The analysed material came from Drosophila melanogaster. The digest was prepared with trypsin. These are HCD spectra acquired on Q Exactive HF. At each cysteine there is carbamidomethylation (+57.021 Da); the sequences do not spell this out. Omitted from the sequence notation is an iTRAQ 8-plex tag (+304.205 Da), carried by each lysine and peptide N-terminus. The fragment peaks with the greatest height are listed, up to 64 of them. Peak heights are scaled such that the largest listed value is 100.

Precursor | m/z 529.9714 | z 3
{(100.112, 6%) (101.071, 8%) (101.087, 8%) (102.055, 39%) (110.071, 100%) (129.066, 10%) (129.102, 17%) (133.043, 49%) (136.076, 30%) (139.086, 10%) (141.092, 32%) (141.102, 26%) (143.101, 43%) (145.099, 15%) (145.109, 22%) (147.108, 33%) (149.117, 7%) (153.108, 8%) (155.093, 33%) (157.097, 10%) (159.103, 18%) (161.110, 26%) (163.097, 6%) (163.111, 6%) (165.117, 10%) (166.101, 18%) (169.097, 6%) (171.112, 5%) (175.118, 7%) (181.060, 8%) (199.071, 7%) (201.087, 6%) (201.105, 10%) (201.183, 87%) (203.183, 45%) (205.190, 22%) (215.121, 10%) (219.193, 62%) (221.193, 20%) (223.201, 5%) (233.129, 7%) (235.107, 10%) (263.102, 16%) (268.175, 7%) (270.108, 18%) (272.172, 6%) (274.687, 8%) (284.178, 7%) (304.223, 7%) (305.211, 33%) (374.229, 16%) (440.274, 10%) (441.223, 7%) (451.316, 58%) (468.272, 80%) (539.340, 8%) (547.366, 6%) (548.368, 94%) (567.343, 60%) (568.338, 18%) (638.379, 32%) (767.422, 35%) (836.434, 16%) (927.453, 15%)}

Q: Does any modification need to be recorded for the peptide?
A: No, none to report.

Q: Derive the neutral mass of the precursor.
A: The neutral mass is 1586.892 Da, from (m/z − 1.00728) × 3.

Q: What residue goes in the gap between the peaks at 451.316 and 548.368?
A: The spacing comes out at 97.052. That corresponds to proline (P), residue mass 97.053.

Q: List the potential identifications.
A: YVAECLPK, probability 99%

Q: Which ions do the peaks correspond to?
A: 451.316 y1 +K | 548.368 y2 +P | 274.687 y2^2 | 468.272 b1 +Y | 567.343 b2 +V | 638.379 b3 +A | 767.422 b4 +E | 927.453 b5 +C | 440.274 a1 | 102.055 Imm-E | 133.043 Imm-C(cam) | 136.076 Imm-Y | 305.211 intact tag

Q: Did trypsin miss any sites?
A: No missed sites.